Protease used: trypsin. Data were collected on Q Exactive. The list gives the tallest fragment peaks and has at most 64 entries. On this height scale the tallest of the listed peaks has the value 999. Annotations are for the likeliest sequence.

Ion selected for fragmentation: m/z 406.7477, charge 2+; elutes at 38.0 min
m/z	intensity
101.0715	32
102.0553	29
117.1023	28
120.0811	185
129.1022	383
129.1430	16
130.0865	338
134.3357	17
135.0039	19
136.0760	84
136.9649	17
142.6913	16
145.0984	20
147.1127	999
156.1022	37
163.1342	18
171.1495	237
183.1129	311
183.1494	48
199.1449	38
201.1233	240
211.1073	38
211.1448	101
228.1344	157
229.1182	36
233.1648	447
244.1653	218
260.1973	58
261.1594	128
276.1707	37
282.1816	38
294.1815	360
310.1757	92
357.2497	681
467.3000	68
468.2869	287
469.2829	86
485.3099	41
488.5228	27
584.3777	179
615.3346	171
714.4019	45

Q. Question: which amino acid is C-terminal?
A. It is lysine (K).

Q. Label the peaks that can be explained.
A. 147.1127: y1, 260.1973: y2, 357.2497: y3, 485.3099: y4, 584.3777: y5, 229.1182: b2, 129.1022: y1-H2O, 130.0865: y1-NH3, 467.3000: y4-H2O, 468.2869: y4-NH3, 211.1073: b2-H2O, 310.1757: b3-H2O, 102.0553: a1, 201.1233: a2, 171.1495: int. VV-CO, 183.1494: int. PL-CO, 199.1449: int. VV, 211.1448: int. PL, 228.1344: int. VQ, 101.0715: imm(Q)

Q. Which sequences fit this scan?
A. EVVQPLK, confident, 99%

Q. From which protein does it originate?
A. Prominin-like protein (promL, P82295), residues 601 to 607; it is shared, with other genes numbering 1.

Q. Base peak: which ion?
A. The identity of the m/z 147.1127 peak is y1: the last residue (K), charge 1+.